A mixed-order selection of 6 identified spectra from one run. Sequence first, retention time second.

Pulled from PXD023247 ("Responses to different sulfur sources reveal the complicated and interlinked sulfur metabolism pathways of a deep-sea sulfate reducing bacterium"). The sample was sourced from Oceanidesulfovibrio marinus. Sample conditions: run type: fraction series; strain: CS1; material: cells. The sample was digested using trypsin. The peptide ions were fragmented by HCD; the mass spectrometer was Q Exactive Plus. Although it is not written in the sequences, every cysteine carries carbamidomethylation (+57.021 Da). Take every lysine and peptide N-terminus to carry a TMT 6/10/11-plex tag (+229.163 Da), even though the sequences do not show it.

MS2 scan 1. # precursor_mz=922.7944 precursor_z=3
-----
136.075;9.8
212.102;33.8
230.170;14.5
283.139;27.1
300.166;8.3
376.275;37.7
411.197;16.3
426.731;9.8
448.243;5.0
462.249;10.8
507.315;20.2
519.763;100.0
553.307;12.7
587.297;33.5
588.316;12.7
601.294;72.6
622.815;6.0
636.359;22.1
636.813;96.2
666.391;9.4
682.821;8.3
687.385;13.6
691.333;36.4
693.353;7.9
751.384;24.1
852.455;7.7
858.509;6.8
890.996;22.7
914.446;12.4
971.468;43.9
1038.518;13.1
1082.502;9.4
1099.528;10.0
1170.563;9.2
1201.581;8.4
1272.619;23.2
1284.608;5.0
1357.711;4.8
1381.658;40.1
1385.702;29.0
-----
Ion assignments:
y(1) 376.275
y(2) 507.315
y(3) 636.359
y(4) 751.384
y(5) 914.446
y(6) 971.468
y(7) 1099.528
y(8) 1170.563
y(9) 1284.608
y(10) 1381.658
y(10)++ 691.333
b(2) 553.307
b(3) 666.391
b(5) 852.455
b(5)++ 426.731
b(6)++ 462.249
b(7) 1038.518
b(7)++ 519.763
b(8) 1201.581
b(8)++ 601.294
b(9) 1272.619
b(9)++ 636.813
b(10) 1385.702
b(10)++ 693.353
y(7)-NH3 1082.502
y(10)-NH3++ 682.821
a(10) 1357.711
internal PN 212.102
internal PNA 283.139
internal PNAQ 411.197
Y immonium 136.075
tag ion 230.170
Candidate sequences:
#1 WHLGEADYALPNAQGYDEMK: 0.99
RT: 43.3 min

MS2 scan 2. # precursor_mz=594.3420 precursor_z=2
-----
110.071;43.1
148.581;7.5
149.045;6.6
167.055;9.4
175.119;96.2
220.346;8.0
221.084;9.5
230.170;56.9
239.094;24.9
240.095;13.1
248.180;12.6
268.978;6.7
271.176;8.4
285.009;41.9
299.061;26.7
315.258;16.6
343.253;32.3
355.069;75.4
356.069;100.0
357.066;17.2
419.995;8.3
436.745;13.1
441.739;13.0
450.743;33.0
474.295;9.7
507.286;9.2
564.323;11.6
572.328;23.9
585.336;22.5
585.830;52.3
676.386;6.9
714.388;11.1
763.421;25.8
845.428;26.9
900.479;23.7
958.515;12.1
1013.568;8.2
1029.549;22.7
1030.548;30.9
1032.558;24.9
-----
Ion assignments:
y(1) 175.119
y(6) 714.388
y(7) 845.428
b(1) 343.253
b(2) 474.295
b(4) 676.386
b(5) 763.421
b(6) 900.479
b(6)++ 450.743
b(7) 1013.568
b(7)++ 507.286
y(2)-NH3 271.176
b(6)-H2O++ 441.739
a(1) 315.258
p-H2O++ 585.336
p-NH3++ 585.830
H immonium 110.071
tag ion 230.170
Candidate sequences:
#1 LMTTSHIR: 0.99
RT: 18.9 min

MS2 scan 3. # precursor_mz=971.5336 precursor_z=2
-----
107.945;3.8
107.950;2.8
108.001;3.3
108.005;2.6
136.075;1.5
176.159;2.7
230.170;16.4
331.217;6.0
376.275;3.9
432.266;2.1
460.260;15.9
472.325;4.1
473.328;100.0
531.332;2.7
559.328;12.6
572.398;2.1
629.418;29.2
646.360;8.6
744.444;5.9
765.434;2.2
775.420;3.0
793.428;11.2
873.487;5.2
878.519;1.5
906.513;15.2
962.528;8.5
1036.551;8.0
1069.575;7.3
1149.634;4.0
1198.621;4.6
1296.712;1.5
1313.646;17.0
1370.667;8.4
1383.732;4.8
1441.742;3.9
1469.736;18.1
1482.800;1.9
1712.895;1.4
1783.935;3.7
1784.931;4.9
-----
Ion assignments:
y(1) 376.275
y(2) 473.328
y(3) 572.398
y(4) 629.418
y(5) 744.444
y(6) 873.487
y(7) 1036.551
y(8) 1149.634
y(9) 1296.712
y(10) 1383.732
y(11) 1482.800
b(1) 331.217
b(2) 460.260
b(3) 559.328
b(4) 646.360
b(5) 793.428
b(6) 906.513
b(7) 1069.575
b(8) 1198.621
b(9) 1313.646
b(10) 1370.667
b(11) 1469.736
b(5)-H2O 775.420
a(2) 432.266
a(3) 531.332
a(5) 765.434
a(6) 878.519
a(11) 1441.742
p-H2O++ 962.528
Y immonium 136.075
tag ion 230.170
Candidate sequences:
#1 TEVSFLYEDGVPK: 0.99
RT: 45.2 min

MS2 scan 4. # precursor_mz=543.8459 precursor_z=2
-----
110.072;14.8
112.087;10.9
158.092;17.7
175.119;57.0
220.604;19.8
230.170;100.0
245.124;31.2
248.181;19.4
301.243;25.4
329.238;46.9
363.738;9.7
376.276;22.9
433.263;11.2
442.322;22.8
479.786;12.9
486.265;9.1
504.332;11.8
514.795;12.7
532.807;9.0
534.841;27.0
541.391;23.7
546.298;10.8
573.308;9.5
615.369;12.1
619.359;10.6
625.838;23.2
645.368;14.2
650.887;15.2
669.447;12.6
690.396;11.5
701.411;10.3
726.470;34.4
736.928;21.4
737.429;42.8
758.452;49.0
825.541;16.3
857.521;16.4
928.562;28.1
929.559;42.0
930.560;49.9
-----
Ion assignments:
y(1) 175.119
y(5) 546.298
y(6) 645.368
y(7) 758.452
b(1) 329.238
b(2) 442.322
b(3) 541.391
b(4) 669.447
b(5) 726.470
b(6) 825.541
y(1)-NH3 158.092
y(2)-NH3 245.124
a(1) 301.243
p-H2O++ 534.841
R-NH3 immonium 112.087
tag ion 230.170
Candidate sequences:
#1 VLVQGVSR: 0.99
RT: 25.9 min

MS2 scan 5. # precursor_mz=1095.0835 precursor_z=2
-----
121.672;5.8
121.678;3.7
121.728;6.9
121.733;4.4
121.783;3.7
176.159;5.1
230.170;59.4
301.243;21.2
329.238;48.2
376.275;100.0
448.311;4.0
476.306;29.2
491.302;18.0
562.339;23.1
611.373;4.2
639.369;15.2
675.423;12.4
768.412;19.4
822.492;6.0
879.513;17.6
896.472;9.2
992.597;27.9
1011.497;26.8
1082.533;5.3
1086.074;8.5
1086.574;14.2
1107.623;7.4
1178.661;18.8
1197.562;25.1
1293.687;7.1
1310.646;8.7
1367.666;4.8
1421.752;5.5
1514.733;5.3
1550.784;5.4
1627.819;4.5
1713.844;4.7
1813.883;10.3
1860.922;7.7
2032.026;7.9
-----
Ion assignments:
y(1) 376.275
y(2) 491.302
y(3) 562.339
y(4) 675.423
y(5) 822.492
y(6) 879.513
y(7) 992.597
y(8) 1107.623
y(9) 1178.661
y(10) 1293.687
y(11) 1421.752
y(12) 1550.784
y(13) 1713.844
y(14) 1860.922
b(1) 329.238
b(2) 476.306
b(3) 639.369
b(4) 768.412
b(5) 896.472
b(6) 1011.497
b(7) 1082.533
b(8) 1197.562
b(9) 1310.646
b(10) 1367.666
b(11) 1514.733
b(12) 1627.819
b(14) 1813.883
a(1) 301.243
a(2) 448.311
a(3) 611.373
p-H2O++ 1086.074
p-NH3++ 1086.574
tag ion 230.170
Candidate sequences:
#1 VFYEQDADLGFLADK: 0.99
RT: 53.2 min

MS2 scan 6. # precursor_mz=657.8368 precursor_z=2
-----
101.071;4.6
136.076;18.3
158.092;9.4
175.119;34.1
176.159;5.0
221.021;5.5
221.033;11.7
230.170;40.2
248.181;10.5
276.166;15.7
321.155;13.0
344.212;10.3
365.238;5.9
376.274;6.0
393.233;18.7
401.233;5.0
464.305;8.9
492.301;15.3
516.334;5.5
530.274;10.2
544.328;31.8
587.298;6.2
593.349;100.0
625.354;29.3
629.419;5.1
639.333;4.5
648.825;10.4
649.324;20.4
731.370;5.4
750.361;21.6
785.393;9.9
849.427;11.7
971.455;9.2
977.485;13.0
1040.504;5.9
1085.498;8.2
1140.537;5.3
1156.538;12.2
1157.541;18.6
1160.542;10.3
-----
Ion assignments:
y(1) 175.119
y(6) 785.393
y(8) 971.455
b(1) 344.212
b(2) 401.233
b(3) 530.274
b(4) 587.298
b(5) 750.361
b(6) 849.427
b(7) 977.485
b(8) 1140.537
y(1)-NH3 158.092
y(2)-NH3 321.155
p-H2O++ 648.825
p-NH3++ 649.324
Q immonium 101.071
Y immonium 136.076
tag ion 230.170
Candidate sequences:
#1 NGEGYVQYR: 0.99
RT: 16.0 min